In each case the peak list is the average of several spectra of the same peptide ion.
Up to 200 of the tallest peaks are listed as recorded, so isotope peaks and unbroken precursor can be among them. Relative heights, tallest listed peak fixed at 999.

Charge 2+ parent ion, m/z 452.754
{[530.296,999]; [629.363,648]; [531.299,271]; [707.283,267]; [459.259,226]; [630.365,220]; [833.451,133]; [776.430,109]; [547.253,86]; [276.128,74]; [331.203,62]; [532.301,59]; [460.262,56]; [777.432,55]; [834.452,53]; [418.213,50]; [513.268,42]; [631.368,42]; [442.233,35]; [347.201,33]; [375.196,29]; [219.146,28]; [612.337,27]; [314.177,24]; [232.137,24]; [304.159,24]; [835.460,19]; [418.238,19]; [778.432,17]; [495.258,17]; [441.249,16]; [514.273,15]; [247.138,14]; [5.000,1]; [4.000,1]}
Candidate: AGFVAQVGR, 99%
Chemical formula: C40H65N13O11; Calculated monoisotopic mass: 903.4926 Da
Peak annotations:
232.137 y2
331.203 y3
459.259 y4
530.296 y5
629.363 y6
776.430 y7
833.451 y8
276.128 b3
375.196 b4
314.177 y3-17
441.249 y4-18
442.233 y4-17
513.268 y5-17
612.337 y6-17
347.201 a4
219.146 FV-28 internal
247.138 FV internal
304.159 GFV internal
460.262 y4 M+1
514.273 y5-17 M+1
531.299 y5 M+1
532.301 y5 M+2
630.365 y6 M+1
631.368 y6 M+2
777.432 y7 M+1
778.432 y7 M+2
834.452 y8 M+1
835.460 y8 M+2

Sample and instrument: This one is from Zea mays. Ion dissociation was performed by CID.